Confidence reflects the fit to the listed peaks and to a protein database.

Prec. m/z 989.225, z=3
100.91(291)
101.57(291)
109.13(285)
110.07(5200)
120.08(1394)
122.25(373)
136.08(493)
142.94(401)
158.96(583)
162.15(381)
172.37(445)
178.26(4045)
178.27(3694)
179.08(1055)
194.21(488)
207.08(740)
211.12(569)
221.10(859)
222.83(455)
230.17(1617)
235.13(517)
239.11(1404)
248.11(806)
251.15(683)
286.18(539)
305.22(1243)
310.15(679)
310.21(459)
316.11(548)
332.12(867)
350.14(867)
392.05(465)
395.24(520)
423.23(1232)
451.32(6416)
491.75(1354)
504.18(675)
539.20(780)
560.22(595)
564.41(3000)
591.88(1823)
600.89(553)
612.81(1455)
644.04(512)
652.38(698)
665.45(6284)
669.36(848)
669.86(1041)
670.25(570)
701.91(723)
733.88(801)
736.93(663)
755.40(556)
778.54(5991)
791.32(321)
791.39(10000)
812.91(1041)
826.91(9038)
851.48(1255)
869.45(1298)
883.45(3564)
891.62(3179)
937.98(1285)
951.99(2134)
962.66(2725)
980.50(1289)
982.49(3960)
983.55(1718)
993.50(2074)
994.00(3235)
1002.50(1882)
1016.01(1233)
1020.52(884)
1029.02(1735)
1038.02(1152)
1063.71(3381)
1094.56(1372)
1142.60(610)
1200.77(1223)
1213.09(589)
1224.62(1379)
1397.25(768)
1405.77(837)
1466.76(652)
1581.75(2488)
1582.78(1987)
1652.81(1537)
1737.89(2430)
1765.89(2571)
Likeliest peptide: [+304.2071]-RYNEDLELEDAIHTAILTLK[+304.2071] (confidence 99%)
Modifications: a TMTpro tag on the N-terminus and a TMTpro tag on K20 | Molecular formula: C120[13C]14H219N29[15N]4O41 | Intensity explained: 71% | Backbone bonds with an ion: 14 of 19 | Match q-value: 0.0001 | Source protein: Proteasome subunit alpha type-2 (Psma2, P49722) | Position in protein: 177-196 | Order not fixed by the main ion series: R1-D5, L6-E7
Annotated peaks: 110.07: imm(H) | 136.08: imm(Y) | 211.12: internal HT-CO | 221.10: internal HT-H2O | 239.11: internal HT | 251.15: internal IH | 286.18: internal TAI | 305.22: intact tag | 310.15: internal HTA | 316.11: internal EDA | 423.23: internal AIHT | 451.32: y1 | 491.75: b5(2+) | 564.41: y2 | 591.88: y8-H2O(2+) | 600.89: y8(2+) | 612.81: b7(2+) | 665.45: y3 | 669.36: b8(2+) | 669.86: b8(2+) M+1 | 733.88: b9(2+) | 778.54: y4 | 791.39: b10(2+) | 826.91: b11(2+) | 883.45: b12(2+) | 891.62: y5 | 951.99: b13(2+) | 962.66: y6 | 982.49: b5 | 983.55: p-NH3(3+) | 993.50: b14-H2O(2+) | 994.00: b14-NH3(2+) | 1002.50: b14(2+) | 1029.02: b15-H2O(2+) | 1038.02: b15(2+) | 1063.71: y7 | 1094.56: b16(2+) | 1142.60: b17-NH3(2+) | 1200.77: y8 | 1224.62: b7 | 1466.76: b9 | 1581.75: b10 | 1652.81: b11 | 1765.89: b12

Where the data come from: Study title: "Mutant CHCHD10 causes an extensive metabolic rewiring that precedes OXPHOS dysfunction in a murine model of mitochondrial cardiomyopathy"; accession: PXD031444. The sample analysed here came from Mus musculus. Sample details: material: heart. Proteolytic enzyme: trypsin. These are HCD spectra acquired on Orbitrap Fusion Lumos.